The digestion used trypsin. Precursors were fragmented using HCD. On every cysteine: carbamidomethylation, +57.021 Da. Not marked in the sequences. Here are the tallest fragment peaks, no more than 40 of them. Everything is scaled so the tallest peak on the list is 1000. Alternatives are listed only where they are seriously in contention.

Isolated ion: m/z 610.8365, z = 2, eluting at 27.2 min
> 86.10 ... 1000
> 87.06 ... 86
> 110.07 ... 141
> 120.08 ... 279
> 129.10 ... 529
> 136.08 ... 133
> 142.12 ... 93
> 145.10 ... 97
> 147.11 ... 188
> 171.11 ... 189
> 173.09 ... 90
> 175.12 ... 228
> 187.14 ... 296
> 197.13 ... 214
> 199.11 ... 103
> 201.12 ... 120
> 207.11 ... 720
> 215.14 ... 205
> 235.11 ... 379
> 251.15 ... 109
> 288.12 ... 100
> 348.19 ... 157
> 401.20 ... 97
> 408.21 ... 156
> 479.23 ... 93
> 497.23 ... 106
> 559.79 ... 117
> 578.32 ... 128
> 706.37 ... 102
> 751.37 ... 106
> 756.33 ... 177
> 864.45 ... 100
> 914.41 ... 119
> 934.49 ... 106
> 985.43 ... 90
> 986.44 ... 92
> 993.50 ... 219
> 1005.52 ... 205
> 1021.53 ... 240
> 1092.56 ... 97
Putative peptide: KVELINYGER (high)
PTMs: none | Precursor error: +1.9 ppm | Matched intensity: 25% | Observed mass: 1219.658 Da
Ion assignments: 86.10 imm(L/I); 87.06 imm(N); 136.08 imm(Y); 175.12 y1; 751.37 y6; 864.45 y7; 993.50 y8; 1092.56 y9
Likely co-fragmented peptide: LTADIQAVSSSK [z=2] - 147.11 y1; 215.14 b2; 401.20 b4; 408.21 y4; 578.32 y6; 706.37 y7; 934.49 y9; 1005.52 y10